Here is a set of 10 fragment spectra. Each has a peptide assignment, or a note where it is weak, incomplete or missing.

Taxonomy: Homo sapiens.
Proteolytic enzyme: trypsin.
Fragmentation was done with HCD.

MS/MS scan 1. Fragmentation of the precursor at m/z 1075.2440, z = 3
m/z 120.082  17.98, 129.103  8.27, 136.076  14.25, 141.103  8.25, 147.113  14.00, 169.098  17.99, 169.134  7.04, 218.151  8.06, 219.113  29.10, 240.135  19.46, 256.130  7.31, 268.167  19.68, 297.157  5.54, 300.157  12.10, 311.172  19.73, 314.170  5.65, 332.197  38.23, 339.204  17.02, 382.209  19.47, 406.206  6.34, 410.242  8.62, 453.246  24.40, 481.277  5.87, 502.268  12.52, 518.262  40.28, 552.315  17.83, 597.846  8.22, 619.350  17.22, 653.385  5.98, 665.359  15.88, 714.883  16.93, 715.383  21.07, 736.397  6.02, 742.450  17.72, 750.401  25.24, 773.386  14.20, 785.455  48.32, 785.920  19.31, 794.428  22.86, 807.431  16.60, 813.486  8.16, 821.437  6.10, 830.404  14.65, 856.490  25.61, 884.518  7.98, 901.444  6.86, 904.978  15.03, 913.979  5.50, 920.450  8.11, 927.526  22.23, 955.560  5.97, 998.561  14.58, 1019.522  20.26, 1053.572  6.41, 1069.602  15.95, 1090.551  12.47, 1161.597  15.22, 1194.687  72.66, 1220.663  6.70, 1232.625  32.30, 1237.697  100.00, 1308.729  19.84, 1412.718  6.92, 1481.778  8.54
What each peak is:
147.113  y(1)
218.151  y(2)
742.450  y(7)
813.486  y(8)
884.518  y(9)
955.560  y(10)
1194.687  y(13)
597.846  y(13)++
219.113  b(2)
332.197  b(3)
518.262  b(5)
773.386  b(8)
920.450  b(9)
1019.522  b(10)
1090.551  b(11)
1161.597  b(12)
1232.625  b(13)
129.103  y(1)-H2O
1481.778  b(16)-H2O
240.135  AAP internal
256.130  PSA internal
268.167  APV internal
300.157  LAD internal
311.172  AAAP internal
339.204  AAPV internal
382.209  PAAAA internal
453.246  PAAAAA internal
502.268  PSAFV internal
120.082  imm F
Candidates:
1) AFLADPSAFVAAAPVAADTTAAPAAAAAPAKVEAK, very likely
Modified residues: none; Mass error: +5.5 ppm; Measured neutral mass: 3222.710 Da

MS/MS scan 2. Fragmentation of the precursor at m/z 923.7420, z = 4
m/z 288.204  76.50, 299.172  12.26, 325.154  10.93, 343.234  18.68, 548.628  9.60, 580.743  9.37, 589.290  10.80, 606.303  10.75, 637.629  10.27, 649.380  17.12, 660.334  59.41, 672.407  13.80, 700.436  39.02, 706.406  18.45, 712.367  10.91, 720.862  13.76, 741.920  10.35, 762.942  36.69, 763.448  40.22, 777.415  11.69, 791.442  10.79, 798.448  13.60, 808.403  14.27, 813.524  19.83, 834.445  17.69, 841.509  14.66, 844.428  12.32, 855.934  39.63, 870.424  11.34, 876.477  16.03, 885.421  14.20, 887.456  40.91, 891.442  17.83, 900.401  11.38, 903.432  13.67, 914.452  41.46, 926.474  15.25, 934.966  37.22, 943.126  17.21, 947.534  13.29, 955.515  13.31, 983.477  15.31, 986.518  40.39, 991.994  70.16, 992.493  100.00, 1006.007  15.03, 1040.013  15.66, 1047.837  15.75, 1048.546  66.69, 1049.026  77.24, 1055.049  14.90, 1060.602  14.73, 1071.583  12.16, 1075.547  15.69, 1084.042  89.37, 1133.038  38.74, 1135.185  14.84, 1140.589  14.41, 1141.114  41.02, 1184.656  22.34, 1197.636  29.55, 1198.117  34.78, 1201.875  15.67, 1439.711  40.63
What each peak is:
288.204  y(2)
660.334  y(6)
887.456  y(8)
986.518  y(9)
1439.711  y(13)
855.934  y(16)++
891.442  y(17)++
934.966  y(18)++
992.493  y(19)++
1049.026  y(20)++
1198.117  y(23)++
343.234  b(3)
700.436  b(6)
813.524  b(7)
1184.656  b(10)
649.380  b(11)++
706.406  b(12)++
762.942  b(13)++
798.448  b(14)++
870.424  y(8)-NH3
983.477  y(19)-H2O++
1040.013  y(20)-H2O++
1075.547  y(21)-H2O++
947.534  b(17)-NH3++
299.172  NLA internal
763.448  b(13)++ 13C
Candidates:
1) KLTPFIIQENLNLALN(deam)SASAIGC(cam)HVVNIGAEDLR, toss-up
2) KLTPFIIQENLNLALNSASAIGC(cam)HVVNIGAEDLR isolated at M+1, long shot
3) KLTPFIIQENLN(deam)LALNSASAIGC(cam)HVVNIGAEDLR, long shot
Measured neutral mass: 3690.939 Da

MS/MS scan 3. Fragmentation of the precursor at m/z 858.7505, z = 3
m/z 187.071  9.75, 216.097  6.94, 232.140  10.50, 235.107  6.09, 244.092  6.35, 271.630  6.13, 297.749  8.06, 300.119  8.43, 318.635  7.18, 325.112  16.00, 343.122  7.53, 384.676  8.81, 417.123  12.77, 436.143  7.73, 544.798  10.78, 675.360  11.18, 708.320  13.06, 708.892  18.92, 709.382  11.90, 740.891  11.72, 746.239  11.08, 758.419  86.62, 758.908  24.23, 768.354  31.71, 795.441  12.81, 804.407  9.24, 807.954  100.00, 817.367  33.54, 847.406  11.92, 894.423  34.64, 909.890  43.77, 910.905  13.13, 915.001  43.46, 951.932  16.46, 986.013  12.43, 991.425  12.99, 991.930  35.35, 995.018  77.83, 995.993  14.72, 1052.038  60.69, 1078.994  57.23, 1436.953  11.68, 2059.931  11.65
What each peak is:
232.140  y(2)
544.798  y(10)++
708.892  y(13)++
758.419  y(14)++
807.954  y(15)++
915.001  y(17)++
995.018  y(18)++
1052.038  y(19)++
343.122  b(4)
746.239  b(7)
986.013  y(18)-H2O++
325.112  b(4)-H2O
187.071  GE internal
216.097  NT internal
244.092  EN internal
Candidates:
1) (pyro)-QSSGENC(cam)DVVVNTLGKRAPAFEGR, very likely
Modified residues: cyclisation to pyroglutamate on the N-terminus and carbamidomethylation on C7; Mass error: +0.2 ppm; Measured neutral mass: 2573.230 Da

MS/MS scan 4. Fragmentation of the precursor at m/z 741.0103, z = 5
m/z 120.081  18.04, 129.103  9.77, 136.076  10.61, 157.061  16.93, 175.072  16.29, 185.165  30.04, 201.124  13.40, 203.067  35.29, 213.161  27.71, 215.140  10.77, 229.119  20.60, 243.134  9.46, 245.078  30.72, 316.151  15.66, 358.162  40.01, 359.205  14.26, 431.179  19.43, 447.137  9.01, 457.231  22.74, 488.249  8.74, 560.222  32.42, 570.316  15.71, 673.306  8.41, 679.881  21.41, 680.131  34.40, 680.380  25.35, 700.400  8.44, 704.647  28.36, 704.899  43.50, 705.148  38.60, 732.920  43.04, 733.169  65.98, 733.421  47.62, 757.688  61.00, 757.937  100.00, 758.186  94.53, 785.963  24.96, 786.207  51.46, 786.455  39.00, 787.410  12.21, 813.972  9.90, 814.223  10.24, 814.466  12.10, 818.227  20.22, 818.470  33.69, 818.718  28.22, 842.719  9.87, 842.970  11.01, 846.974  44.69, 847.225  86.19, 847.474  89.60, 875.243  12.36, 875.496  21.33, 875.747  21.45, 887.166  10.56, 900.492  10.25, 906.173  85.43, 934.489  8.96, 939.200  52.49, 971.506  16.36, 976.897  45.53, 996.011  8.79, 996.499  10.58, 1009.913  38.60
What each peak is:
359.205  y(3)
488.249  y(4)
787.410  y(7)
887.166  y(23)+++
906.173  y(24)+++
939.200  y(25)+++
976.897  y(26)+++
1009.913  y(27)+++
700.400  y(31)^5
203.067  b(2)
316.151  b(3)
431.179  b(4)
560.222  b(5)
673.306  b(6)
175.072  a(2)
358.162  IDE internal
457.231  DEIV internal
120.081  imm F
Candidates:
1) SDIDEIVLVGGSTRIPKIQQLVKEFFNGKEPSR isolated at M+1, very likely
Modified residues: none; Measured neutral mass: 3700.015 Da (M+1 peak)

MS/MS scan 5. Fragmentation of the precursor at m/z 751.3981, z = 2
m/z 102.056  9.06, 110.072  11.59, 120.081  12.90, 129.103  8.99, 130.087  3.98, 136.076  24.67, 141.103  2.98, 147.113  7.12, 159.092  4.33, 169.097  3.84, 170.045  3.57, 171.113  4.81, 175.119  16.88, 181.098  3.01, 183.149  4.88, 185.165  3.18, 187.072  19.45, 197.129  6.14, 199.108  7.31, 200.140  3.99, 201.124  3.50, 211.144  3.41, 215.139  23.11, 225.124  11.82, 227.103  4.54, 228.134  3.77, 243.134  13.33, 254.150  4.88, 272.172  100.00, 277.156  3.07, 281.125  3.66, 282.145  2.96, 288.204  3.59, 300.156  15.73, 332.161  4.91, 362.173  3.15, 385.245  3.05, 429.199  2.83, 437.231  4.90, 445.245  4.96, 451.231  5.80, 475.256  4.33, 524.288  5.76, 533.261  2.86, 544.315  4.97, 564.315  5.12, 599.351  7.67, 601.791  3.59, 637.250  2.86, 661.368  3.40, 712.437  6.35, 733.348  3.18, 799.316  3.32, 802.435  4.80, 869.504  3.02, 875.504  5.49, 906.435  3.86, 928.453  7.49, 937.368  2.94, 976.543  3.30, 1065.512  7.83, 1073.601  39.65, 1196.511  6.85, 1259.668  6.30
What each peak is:
175.119  y(1)
272.172  y(2)
599.351  y(5)
712.437  y(6)
875.504  y(7)
976.543  y(8)
1073.601  y(9)
1259.668  y(11)
243.134  b(2)
300.156  b(3)
429.199  b(4)
225.124  b(2)-H2O
282.145  b(3)-H2O
102.056  a(1)
215.139  a(2)
171.113  LG internal
181.098  PT-H2O internal
187.072  GE internal
199.108  PT internal
227.103  EP internal
277.156  YL internal
362.173  PTY internal
475.256  PTYL internal
136.076  imm Y
Candidates:
1) ELGEPTYLVIDPR, near certain
Modified residues: none; Mass error: -0.5 ppm; Measured neutral mass: 1500.782 Da

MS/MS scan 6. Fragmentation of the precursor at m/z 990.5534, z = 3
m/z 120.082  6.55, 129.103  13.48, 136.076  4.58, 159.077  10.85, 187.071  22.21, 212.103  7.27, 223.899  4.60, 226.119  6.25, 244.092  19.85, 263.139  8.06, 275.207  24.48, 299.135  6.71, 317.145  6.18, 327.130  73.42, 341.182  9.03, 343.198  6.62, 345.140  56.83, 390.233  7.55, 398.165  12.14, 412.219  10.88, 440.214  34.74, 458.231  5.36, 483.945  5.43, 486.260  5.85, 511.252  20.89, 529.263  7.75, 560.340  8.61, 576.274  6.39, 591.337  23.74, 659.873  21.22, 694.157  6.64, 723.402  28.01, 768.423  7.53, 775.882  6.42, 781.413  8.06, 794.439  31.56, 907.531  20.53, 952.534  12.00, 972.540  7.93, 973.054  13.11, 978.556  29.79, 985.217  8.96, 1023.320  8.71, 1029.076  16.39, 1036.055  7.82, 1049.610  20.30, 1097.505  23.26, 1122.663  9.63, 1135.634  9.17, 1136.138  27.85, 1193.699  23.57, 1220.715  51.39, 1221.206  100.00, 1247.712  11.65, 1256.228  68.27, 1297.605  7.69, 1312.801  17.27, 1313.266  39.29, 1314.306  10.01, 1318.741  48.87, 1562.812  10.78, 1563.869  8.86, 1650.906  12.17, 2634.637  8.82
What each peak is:
275.207  y(2)
390.233  y(3)
560.340  y(5)
723.402  y(6)
794.439  y(7)
907.531  y(8)
978.556  y(9)
1049.610  y(10)
1318.741  y(13)
659.873  y(13)++
781.413  y(15)++
972.540  y(18)++
1029.076  y(19)++
1135.634  y(21)++
1220.715  y(23)++
1256.228  y(24)++
187.071  b(2)
244.092  b(3)
345.140  b(4)
458.231  b(5)
529.263  b(6)
591.337  b(12)++
1650.906  b(16)
129.103  y(1)-H2O
1247.712  y(24)-NH3++
327.130  b(4)-H2O
440.214  b(5)-H2O
511.252  b(6)-H2O
159.077  a(2)
317.145  a(4)
341.182  PTAA internal
343.198  AGTI internal
412.219  PTAAA internal
136.076  imm Y
1136.138  y(21)++ 13C
Candidates:
1) DAGTIAGLNVLRIINEPTAAAIAYGLDKK isolated at M+1, very likely
Modified residues: none; Measured neutral mass: 2968.638 Da (M+1 peak)

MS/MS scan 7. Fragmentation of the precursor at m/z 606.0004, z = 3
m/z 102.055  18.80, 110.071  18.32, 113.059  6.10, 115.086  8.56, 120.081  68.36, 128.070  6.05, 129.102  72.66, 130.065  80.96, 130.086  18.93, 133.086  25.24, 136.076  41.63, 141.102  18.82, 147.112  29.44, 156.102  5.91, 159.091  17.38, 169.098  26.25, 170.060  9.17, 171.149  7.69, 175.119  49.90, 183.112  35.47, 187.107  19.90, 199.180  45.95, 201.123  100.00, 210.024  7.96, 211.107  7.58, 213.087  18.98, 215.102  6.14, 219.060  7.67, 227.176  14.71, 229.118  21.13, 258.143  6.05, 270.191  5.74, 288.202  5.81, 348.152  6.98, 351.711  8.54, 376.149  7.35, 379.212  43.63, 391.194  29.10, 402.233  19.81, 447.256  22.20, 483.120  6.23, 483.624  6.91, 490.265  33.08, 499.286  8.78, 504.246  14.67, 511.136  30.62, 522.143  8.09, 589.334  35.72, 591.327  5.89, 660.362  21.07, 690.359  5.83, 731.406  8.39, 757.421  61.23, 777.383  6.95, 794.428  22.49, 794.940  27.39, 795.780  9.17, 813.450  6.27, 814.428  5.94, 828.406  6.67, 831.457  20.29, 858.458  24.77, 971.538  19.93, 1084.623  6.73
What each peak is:
175.119  y(1)
391.194  y(3)
490.265  y(4)
589.334  y(5)
660.362  y(6)
757.421  y(7)
379.212  y(7)++
858.458  y(8)
971.538  y(9)
1084.623  y(10)
794.428  y(14)++
229.118  b(2)
211.107  b(2)-H2O
828.406  b(7)-NH3
102.055  a(1)
201.123  a(2)
376.149  PN(deam)Y internal
504.246  PN(deam)YK internal
136.076  imm Y
Candidates:
1) EVPN(deam)YKLITPAVVSER, near certain
Modified residues: deamidation on N4; Mass error: +0.9 ppm; Measured neutral mass: 1814.979 Da

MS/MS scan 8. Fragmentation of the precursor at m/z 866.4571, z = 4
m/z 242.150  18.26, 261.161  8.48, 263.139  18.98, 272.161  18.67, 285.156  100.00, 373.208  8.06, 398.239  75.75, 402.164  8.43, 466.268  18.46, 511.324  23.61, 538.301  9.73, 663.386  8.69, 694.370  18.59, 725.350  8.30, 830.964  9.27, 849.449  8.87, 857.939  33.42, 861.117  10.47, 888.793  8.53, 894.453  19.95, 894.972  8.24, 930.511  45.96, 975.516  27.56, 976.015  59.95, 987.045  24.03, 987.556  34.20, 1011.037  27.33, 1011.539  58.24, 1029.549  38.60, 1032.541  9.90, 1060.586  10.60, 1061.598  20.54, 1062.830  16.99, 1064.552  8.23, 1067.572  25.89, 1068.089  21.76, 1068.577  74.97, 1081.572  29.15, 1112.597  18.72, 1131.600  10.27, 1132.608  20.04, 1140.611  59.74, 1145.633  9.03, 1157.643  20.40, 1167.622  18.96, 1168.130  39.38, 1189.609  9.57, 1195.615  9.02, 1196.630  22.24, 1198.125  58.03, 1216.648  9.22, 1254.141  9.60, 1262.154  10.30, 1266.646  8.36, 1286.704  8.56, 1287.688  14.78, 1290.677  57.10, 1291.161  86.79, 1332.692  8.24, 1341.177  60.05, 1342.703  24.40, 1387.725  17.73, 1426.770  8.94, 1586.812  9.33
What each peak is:
1029.549  y(9)
1157.643  y(10)
1286.704  y(11)
894.972  y(15)++
930.511  y(16)++
987.045  y(17)++
1068.577  y(18)++
1140.611  y(20)++
1198.125  y(21)++
1262.154  y(22)++
1290.677  y(23)++
1341.177  y(24)++
894.453  y(24)+++
285.156  b(3)
398.239  b(4)
511.324  b(5)
663.386  y(6)-NH3
1011.539  y(9)-H2O
1131.600  y(20)-H2O++
1189.609  y(21)-NH3++
1332.692  y(24)-NH3++
1586.812  b(16)-NH3
261.161  FL internal
272.161  ITG internal
373.208  TGIT internal
402.164  TGQD internal
Candidates:
1) NVALITGITGQDGSYLAEFLLEKGYEVHGIVR, very likely
Modified residues: none; Mass error: -5.8 ppm; Measured neutral mass: 3461.799 Da

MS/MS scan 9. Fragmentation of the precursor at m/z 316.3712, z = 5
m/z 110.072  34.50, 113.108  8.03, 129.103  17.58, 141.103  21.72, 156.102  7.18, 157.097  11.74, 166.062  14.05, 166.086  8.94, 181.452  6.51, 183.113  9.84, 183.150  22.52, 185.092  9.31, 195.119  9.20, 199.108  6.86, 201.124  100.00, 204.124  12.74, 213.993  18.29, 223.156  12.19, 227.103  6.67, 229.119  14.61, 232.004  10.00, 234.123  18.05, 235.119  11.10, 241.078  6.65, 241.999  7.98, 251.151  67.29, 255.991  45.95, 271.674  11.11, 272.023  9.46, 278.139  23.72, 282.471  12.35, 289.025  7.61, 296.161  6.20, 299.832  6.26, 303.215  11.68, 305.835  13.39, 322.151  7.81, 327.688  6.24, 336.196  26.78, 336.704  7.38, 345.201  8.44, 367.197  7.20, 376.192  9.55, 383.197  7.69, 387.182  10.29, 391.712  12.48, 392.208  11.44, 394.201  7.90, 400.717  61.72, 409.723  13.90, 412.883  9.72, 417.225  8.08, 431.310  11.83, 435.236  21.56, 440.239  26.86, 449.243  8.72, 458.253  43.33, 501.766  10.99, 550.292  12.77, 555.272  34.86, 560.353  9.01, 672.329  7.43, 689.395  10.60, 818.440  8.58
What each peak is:
303.215  y(2)
431.310  y(3)
560.353  y(4)
689.395  y(5)
345.201  y(5)++
818.440  y(6)
409.723  y(6)++
458.253  y(7)++
305.835  y(7)+++
501.766  y(8)++
550.292  y(9)++
367.197  y(9)+++
412.883  y(10)+++
229.119  b(2)
129.103  y(1)-H2O
271.674  y(4)-H2O++
336.196  y(5)-H2O++
400.717  y(6)-H2O++
449.243  y(7)-H2O++
201.124  a(2)
157.097  PS-CO internal
185.092  PS internal
199.108  PE-CO internal
223.156  LH-CO internal
227.103  PE internal
235.119  HP internal
251.151  LH internal
322.151  HPS internal
435.236  LHPS internal
110.072  imm H
Candidates:
1) DLLHPSPEEEKRK, near certain
Modified residues: none; Mass error: -0.8 ppm; Measured neutral mass: 1576.820 Da

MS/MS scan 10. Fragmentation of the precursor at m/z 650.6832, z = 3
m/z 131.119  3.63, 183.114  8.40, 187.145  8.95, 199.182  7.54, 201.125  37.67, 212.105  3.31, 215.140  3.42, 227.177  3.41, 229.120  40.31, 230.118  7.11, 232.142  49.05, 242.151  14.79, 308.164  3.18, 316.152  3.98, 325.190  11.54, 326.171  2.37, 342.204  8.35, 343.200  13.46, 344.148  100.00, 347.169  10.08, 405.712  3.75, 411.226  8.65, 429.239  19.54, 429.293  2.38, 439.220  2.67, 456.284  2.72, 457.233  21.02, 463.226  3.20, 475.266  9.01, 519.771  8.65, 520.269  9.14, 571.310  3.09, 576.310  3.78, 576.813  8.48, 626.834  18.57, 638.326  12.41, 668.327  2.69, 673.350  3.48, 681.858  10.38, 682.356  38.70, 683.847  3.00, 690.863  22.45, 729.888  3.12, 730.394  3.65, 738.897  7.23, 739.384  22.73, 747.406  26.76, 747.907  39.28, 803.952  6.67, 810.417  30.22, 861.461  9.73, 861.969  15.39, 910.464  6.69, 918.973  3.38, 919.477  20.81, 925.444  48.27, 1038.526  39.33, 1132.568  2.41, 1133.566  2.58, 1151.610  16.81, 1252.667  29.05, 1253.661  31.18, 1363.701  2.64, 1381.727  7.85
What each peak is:
232.142  y(2)
347.169  y(3)
475.266  y(4)
638.326  y(5)
739.384  y(6)
810.417  y(7)
405.712  y(7)++
925.444  y(8)
463.226  y(8)++
1038.526  y(9)
519.771  y(9)++
1151.610  y(10)
576.310  y(10)++
1252.667  y(11)
626.834  y(11)++
690.863  y(12)++
747.406  y(13)++
803.952  y(14)++
861.461  y(15)++
918.973  y(16)++
229.120  b(2)
344.148  b(3)
457.233  b(4)
1363.701  y(12)-NH3
681.858  y(12)-H2O++
682.356  y(12)-NH3++
738.897  y(13)-NH3++
910.464  y(16)-NH3++
439.220  b(4)-H2O
201.125  a(2)
316.152  a(3)
429.239  a(4)
187.145  TL-CO internal
199.182  IL-CO internal
215.140  TL internal
227.177  IL internal
242.151  LQ internal
325.190  LQT-H2O internal
342.204  DIL internal
343.200  LQT internal
456.284  ILQT internal
520.269  y(9)++ 13C
747.907  y(13)++ 13C
861.969  y(15)++ 13C
1253.661  y(11) 13C
Candidates:
1) IDDILQTLLDATYKDGR, near certain
Modified residues: none; Mass error: +8.8 ppm; Measured neutral mass: 1949.028 Da